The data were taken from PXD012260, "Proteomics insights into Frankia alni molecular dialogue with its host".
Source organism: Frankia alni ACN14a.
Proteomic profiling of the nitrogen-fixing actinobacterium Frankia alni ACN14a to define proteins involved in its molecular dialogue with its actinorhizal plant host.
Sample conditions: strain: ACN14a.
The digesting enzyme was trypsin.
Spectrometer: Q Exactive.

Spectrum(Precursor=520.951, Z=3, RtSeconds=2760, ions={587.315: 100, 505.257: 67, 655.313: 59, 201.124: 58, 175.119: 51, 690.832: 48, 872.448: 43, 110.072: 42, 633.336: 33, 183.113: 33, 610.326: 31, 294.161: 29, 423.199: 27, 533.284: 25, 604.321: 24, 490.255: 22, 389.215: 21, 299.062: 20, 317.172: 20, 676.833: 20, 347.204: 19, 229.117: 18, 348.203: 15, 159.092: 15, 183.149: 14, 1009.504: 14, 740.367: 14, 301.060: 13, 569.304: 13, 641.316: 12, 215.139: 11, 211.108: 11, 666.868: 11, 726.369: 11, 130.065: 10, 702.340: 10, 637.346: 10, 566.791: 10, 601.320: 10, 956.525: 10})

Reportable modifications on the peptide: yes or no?
No modification to report.

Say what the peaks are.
[(175.119, "y1 +R"), (389.215, "y3 +VD"), (587.315, "y5 +PT"), (294.161, "y5 2+"), (702.340, "y6 +D"), (872.448, "y8 +GL"), (1009.504, "y9 +H"), (505.257, "y9 2+"), (610.326, "y11 2+ +PL"), (666.868, "y12 2+ +L"), (229.117, "b2 +EV"), (569.304, "y5-H2O"), (601.320, "y11-H2O 2+"), (211.108, "b2-H2O"), (956.525, "b9-H2O"), (201.124, "a2"), (348.203, "int. PLH"), (423.199, "int. HGLD"), (633.336, "int. PLHGLD"), (110.072, "immonium H")]

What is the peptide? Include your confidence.
EVLPLHGLDPTVDR [very high]

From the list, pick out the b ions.
b2.